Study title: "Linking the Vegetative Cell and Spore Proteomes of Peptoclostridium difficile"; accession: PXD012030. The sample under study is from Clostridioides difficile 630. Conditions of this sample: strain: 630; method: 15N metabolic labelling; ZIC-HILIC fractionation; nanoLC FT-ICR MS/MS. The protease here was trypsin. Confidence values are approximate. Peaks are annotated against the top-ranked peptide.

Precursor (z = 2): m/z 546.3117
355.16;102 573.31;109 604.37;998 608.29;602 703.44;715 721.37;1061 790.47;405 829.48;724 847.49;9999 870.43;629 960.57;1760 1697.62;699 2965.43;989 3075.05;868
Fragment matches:
m/z 604.37: y6
m/z 703.44: y7
m/z 790.47: y8
m/z 847.49: y9
m/z 960.57: y10
m/z 829.48: y9-H2O
Hits: {"MIGSVTASVVK": 0.99}
Modified residues: none | Theoretical neutral mass: 1090.6056 Da | Precursor error: +2.9 ppm | Intensity explained: 74% | Cleavages seen: 5 of 10 | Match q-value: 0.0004 | Source protein: Universal stress protein A (UspA) (CD630_08120, Q18A09) | Position in protein: 115-125